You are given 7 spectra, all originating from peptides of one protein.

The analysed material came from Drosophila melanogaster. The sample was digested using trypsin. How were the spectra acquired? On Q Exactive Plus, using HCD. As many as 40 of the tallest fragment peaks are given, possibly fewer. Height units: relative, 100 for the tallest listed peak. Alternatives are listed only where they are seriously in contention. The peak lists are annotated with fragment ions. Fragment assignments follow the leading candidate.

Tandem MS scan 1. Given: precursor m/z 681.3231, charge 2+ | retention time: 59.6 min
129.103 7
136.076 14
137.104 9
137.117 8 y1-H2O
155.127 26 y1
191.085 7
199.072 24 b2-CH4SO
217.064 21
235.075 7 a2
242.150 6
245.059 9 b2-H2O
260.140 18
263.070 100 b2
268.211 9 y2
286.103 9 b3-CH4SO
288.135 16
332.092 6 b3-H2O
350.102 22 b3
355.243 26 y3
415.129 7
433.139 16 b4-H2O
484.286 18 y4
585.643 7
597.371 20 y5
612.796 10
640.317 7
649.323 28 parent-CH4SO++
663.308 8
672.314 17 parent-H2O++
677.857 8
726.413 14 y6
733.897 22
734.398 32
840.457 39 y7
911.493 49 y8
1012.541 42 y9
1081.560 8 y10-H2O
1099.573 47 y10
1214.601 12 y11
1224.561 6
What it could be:
  M(ox)DSTANELESIK(+8), probability 0.99

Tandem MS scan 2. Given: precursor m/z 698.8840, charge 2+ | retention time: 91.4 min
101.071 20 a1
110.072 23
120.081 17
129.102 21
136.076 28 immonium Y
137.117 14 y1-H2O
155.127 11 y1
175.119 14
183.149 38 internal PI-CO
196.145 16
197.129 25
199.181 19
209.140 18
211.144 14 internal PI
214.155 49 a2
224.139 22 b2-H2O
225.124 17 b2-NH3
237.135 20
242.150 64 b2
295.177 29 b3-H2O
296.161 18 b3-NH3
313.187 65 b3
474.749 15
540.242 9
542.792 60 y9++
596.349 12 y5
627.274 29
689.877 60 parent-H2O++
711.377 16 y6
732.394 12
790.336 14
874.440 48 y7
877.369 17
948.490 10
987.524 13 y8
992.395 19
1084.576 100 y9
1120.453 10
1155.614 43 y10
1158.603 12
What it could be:
  QLAPIYDQLAEK(+8), probability 0.99

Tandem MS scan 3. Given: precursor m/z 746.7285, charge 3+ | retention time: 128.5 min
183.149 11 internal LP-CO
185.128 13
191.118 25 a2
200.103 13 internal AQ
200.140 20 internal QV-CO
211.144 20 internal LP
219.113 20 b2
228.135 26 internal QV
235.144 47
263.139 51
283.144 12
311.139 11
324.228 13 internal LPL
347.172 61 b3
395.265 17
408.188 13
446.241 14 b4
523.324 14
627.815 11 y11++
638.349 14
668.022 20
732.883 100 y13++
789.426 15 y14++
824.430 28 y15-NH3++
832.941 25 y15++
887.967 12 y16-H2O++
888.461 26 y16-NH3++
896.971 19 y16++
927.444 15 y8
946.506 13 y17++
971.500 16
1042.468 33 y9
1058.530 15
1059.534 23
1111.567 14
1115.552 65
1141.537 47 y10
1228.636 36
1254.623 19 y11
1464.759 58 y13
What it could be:
  FAQVQSLPLIVDFNHESASK(+8), probability 0.99

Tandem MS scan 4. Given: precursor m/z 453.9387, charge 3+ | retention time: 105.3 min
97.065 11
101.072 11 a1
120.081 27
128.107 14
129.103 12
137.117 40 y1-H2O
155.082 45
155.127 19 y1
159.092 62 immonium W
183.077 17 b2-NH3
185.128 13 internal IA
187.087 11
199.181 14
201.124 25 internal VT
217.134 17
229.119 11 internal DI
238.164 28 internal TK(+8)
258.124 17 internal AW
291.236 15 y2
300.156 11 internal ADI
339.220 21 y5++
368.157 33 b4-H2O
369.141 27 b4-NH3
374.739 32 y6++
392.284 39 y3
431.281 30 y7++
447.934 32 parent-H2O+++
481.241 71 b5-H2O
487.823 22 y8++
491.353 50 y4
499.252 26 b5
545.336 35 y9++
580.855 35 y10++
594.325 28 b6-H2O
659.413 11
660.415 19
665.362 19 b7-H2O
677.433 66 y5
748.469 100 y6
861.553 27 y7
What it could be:
  QAADIIAWVTK(+8)K(+8), probability 0.99

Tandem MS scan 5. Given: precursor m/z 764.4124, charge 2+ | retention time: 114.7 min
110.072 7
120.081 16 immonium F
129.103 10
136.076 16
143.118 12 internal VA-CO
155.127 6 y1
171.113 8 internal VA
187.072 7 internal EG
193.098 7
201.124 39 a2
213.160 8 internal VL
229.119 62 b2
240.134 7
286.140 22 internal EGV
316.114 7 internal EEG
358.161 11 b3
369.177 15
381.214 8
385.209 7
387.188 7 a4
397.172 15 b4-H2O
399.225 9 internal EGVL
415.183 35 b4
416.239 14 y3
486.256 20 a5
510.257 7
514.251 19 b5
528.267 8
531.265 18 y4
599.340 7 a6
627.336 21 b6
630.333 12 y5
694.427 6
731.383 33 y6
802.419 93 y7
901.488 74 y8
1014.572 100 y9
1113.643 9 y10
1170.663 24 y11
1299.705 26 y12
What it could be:
  VEEGVLVATVDNFK(+8), probability 0.99

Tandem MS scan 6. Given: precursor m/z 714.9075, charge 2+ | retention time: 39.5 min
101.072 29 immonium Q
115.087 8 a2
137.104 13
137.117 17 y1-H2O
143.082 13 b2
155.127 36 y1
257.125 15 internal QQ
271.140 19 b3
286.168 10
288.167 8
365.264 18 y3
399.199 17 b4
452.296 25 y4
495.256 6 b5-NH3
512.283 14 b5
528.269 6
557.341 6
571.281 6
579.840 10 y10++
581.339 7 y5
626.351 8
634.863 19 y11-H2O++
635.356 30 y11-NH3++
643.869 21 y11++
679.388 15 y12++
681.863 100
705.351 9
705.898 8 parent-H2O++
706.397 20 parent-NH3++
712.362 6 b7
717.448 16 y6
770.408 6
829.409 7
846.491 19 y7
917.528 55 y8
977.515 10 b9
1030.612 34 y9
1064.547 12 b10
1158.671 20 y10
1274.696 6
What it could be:
  AAQQLAEK(+8)ESPIK(+8), probability 0.99

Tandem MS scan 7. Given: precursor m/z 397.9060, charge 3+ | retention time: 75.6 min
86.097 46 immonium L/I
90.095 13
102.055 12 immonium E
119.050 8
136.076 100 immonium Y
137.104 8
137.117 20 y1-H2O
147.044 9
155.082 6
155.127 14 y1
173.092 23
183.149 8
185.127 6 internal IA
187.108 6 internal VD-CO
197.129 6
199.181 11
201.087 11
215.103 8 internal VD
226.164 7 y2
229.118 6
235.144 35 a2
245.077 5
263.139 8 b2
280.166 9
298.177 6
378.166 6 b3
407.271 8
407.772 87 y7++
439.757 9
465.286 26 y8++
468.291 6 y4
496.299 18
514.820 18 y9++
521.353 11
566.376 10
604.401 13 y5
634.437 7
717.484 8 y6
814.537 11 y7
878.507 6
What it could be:
  YVDPLK(+8)EIAK(+8), probability 0.99

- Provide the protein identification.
  Protein disulfide-isomerase (Pdi, P54399).

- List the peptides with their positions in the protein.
  VEEGVLVATVDNFK (25-38), AAQQLAEKESPIK (69-81), QAADIIAWVTKK (121-132), FAQVQSLPLIVDFNHESASK (228-247), YVDPLKEIAK (271-280), QLAPIYDQLAEK (402-413), MDSTANELESIK (425-436).

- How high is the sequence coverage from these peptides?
  Coverage by residue: 93 of 496 (19%).